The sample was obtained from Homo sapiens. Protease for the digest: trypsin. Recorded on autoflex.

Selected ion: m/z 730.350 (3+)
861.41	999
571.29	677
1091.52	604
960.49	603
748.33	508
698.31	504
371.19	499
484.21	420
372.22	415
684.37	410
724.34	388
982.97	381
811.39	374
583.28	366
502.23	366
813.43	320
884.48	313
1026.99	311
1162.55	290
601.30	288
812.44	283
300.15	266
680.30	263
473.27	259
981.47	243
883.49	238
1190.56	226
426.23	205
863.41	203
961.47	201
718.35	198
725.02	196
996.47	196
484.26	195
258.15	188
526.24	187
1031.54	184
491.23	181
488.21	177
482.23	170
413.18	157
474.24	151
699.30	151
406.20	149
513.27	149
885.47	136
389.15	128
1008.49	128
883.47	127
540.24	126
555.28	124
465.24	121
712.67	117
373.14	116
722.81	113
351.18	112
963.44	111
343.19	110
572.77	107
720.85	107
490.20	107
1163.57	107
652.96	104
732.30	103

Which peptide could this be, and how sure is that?
HSTSAVDLSTC(+57.02)FAQISHTAR, 99%

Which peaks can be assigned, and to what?
y4 484.26, y5 571.29, y6 684.37, y7 812.44, y8 883.47, y10 1190.56, y18^2 982.97, b4 413.18, b5 484.21, b6 583.28, b7 698.31, b8 811.39, b8^2 406.20, b7-18 680.30, b10-18 981.47, b10-18^2 491.23, b18-18^2 963.44, p-18^3 724.34